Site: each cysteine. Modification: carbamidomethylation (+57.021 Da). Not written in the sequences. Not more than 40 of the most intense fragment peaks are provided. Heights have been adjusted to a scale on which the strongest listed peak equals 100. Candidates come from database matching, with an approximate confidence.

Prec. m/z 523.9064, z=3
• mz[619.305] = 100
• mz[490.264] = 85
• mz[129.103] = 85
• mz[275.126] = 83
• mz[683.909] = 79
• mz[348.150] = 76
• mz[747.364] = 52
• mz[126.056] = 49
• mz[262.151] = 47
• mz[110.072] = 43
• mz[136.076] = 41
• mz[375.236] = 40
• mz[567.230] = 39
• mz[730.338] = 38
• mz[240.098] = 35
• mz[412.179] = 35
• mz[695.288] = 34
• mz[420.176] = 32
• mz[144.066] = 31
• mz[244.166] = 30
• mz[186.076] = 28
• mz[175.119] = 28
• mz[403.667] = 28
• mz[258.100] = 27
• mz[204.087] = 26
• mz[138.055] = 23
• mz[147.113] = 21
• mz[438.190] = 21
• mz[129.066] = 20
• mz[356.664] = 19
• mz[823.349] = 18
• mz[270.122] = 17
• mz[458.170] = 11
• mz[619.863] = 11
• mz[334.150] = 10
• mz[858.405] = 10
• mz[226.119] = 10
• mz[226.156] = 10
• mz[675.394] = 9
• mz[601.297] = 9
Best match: HHYEQQQEDISR
Chance of being right: 0.99
Error: +0.4 ppm
Matched intensity: 61%
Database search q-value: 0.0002
Measured neutral mass: 1568.697 Da
Stretches of unproven order: none
Peak assignments: 175.12 (y(1)) | 262.15 (y(2)) | 375.24 (y(3)) | 490.26 (y(4)) | 619.31 (y(5)) | 747.36 (y(6)) | 275.13 (b(2)) | 438.19 (b(3)) | 567.23 (b(4)) | 695.29 (b(5)) | 348.15 (b(5)^2) | 823.35 (b(6)) | 412.18 (b(6)^2) | 601.30 (y(5)-H2O) | 730.34 (y(6)-NH3) | 858.41 (y(7)-NH3) | 420.18 (b(3)-H2O) | 403.67 (b(6)-NH3^2) | 110.07 (imm. H) | 136.08 (imm. Y)

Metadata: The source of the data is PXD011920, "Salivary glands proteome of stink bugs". Recorded for this sample: material: salivary glands (mature females); extract: soluble protein, trypsin digest. Enzymatic digestion was performed using trypsin. The instrument in this experiment was Q Exactive Plus.